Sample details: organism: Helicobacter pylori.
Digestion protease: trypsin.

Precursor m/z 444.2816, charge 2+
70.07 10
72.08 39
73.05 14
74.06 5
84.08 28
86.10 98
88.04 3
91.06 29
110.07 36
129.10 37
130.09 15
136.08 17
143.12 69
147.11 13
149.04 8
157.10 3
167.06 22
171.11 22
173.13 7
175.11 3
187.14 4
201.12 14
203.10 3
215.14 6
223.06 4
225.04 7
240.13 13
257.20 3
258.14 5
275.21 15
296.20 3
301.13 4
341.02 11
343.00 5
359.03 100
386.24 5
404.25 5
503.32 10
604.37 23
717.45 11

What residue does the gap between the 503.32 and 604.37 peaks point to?
The spacing comes out at 101.05. That corresponds to threonine (T), residue mass 101.05.

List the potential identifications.
GLLTVEKK - 99%

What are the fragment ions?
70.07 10 ?
72.08 39 immonium V
73.05 14 ?
74.06 5 immonium T
84.08 28 immonium K-17
86.10 98 immonium L/I
88.04 3 ?
91.06 29 ?
110.07 36 ?
129.10 37 y1-18
130.09 15 y1-17
136.08 17 ?
143.12 69 a2
147.11 13 y1
149.04 8 ?
157.10 3 ?
167.06 22 ?
171.11 22 b2
173.13 7 internal TV-28
175.11 3 ?
187.14 4 internal LT-28
201.12 14 internal TV
203.10 3 ?
215.14 6 internal LT
223.06 4 ?
225.04 7 ?
240.13 13 internal EK-18
257.20 3 y2-18
258.14 5 internal EK
275.21 15 y2
296.20 3 ?
301.13 4 ?
341.02 11 ?
343.00 5 ?
359.03 100 ?
386.24 5 y3-18
404.25 5 y3
503.32 10 y4
604.37 23 y5
717.45 11 y6

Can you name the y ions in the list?
y1, y2, y3, y4, y5 and y6.

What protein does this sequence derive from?
Aconitate hydratase B (acnB, P56418, Helicobacter pylori), residues 552 to 559.